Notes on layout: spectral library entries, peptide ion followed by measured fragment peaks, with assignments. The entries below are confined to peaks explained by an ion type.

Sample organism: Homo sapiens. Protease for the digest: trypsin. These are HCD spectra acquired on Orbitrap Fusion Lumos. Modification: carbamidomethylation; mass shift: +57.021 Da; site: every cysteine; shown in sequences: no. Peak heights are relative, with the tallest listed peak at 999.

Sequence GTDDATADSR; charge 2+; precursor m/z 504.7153
pk 131.082 337 a2
pk 141.066 259 b2-H2O
pk 159.077 372 b2
pk 175.119 719 y1
pk 256.094 296 b3-H2O
pk 262.152 846 y2
pk 448.220 438 y4
pk 549.267 999 y5
pk 620.305 657 y6
pk 735.332 496 y7
pk 850.361 957 y8
Confidence in the match: very strong

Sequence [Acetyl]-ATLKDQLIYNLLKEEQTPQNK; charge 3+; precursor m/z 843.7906
pk 129.102 747 y1-H2O
pk 136.075 539 immonium Y
pk 215.102 387 b2
pk 226.118 180 PQ internal
pk 228.134 320 NL internal
pk 230.113 165 QT internal
pk 242.185 160 LK internal
pk 261.155 334 y2
pk 278.112 202 YN internal
pk 310.176 171 b3-H2O
pk 328.190 163 b3
pk 357.178 166 DQL internal
pk 391.197 155 IYN internal
pk 469.244 184 y4-NH3
pk 486.267 999 y4
pk 551.282 214 y9++
pk 571.307 198 b5
pk 587.317 270 y5
pk 699.374 299 b6
pk 812.456 341 b7
pk 837.787 180 precursor-H2O+++
pk 907.514 155 b8-H2O
pk 908.508 187 b8-NH3
pk 925.535 370 b8
pk 955.460 163 y8-H2O
pk 973.461 767 y8
pk 1029.021 214 y17-NH3++
pk 1037.544 419 y17++
pk 1084.542 162 y9-NH3
pk 1101.568 916 y9
pk 1185.606 215 b10-NH3
pk 1214.636 447 y10
pk 1315.721 164 b11
pk 1604.817 167 y13
Confidence in the match: very strong